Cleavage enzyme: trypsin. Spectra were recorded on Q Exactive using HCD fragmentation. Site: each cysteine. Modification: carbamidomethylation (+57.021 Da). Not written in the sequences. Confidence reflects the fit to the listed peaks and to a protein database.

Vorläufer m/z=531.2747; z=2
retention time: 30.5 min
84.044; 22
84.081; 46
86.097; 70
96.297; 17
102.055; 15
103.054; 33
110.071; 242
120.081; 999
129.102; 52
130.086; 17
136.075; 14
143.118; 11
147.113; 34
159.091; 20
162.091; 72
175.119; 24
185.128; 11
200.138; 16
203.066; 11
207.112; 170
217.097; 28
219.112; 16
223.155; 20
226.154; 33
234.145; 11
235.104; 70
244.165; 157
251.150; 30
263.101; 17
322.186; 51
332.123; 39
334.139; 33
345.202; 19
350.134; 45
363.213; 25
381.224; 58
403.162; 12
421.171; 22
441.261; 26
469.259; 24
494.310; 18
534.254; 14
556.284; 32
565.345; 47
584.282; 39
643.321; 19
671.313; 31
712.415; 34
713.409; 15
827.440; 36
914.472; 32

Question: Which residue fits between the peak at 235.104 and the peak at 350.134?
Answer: Peak-to-peak difference 115.030; matches aspartate (D), residue mass 115.027.

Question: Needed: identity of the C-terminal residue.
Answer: That is lysine (K).

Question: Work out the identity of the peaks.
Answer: {"147.11": "y1 +K", "244.17": "y2 +P", "381.22": "y3 +H", "494.31": "y4 +L", "565.35": "y5 +A", "712.42": "y6 +F", "827.44": "y7 +D", "914.47": "y8 +S", "235.10": "b2 +FS", "350.13": "b3 +D", "129.10": "y1-H2O", "130.09": "y1-NH3", "226.15": "y2-H2O", "363.21": "y3-H2O", "217.10": "b2-H2O", "332.12": "b3-H2O", "207.11": "a2", "185.13": "internal-AL", "203.07": "internal-SD", "219.11": "internal-FA", "223.16": "internal-LH-CO", "251.15": "internal-LH", "263.10": "internal-DF", "322.19": "internal-ALH", "334.14": "internal-DFA", "421.17": "internal-SDFA", "469.26": "internal-FALH", "84.08": "imm. K-NH3", "86.10": "imm. L/I", "110.07": "imm. H", "120.08": "imm. F"}

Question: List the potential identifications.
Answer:
- FSDFALHPK [secure]

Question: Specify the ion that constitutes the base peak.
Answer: m/z 120.081 is labelled imm. F, which refers to the immonium ion of phenylalanine.